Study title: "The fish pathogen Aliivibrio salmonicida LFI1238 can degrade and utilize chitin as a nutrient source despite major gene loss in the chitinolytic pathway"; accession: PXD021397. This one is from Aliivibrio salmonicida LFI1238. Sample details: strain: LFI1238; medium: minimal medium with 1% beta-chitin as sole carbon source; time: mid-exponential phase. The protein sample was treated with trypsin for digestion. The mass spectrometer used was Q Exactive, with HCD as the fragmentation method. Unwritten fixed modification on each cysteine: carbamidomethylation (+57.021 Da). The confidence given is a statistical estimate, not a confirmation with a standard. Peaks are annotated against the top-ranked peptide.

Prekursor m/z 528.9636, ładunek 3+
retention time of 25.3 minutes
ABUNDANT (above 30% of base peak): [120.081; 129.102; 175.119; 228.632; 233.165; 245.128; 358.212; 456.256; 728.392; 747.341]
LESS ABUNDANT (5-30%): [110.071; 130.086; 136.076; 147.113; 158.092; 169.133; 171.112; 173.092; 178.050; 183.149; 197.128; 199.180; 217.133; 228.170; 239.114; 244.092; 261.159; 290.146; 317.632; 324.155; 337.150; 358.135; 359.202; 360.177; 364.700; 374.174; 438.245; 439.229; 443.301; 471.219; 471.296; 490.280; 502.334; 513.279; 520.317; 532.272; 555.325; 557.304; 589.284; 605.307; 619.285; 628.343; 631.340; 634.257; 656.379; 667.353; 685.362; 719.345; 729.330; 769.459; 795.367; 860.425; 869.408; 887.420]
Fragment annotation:
- y1, 175.119
- y3, 359.202
- y4, 456.256
- y4^2+, 228.632
- y5, 557.304
- y6, 628.343
- y7, 685.362
- y9, 887.420
- b2, 228.170
- y1-NH3, 158.092
- y4-H2O, 438.245
- y4-NH3, 439.229
- y7-H2O, 667.353
- y9-H2O, 869.408
- int DGA, 244.092
- int PFL, 358.212
- int PFLI, 471.296
- immonium F, 120.081
Best match: VKPFLISDGATPPSR (confident)
Modifications: none
Monoisotopic mass: 1583.8671 Da
Precursor mass error: +1.2 ppm
Backbone bonds with an ion: 8 of 14
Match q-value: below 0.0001
Taxon: Aliivibrio salmonicida
Measured neutral mass: 1583.869 Da
Order not fixed by the main ion series: V1-K2, P3-I6, S7-D8, P13-S14
Probably co-isolated: HTHEELIPVLEDR, charge 3, m/z 529.94; its peaks: b2 239.114, y2 290.146, y4 532.272, y5 631.340, b5 634.257, y6 728.392, b6 747.341, b7 860.425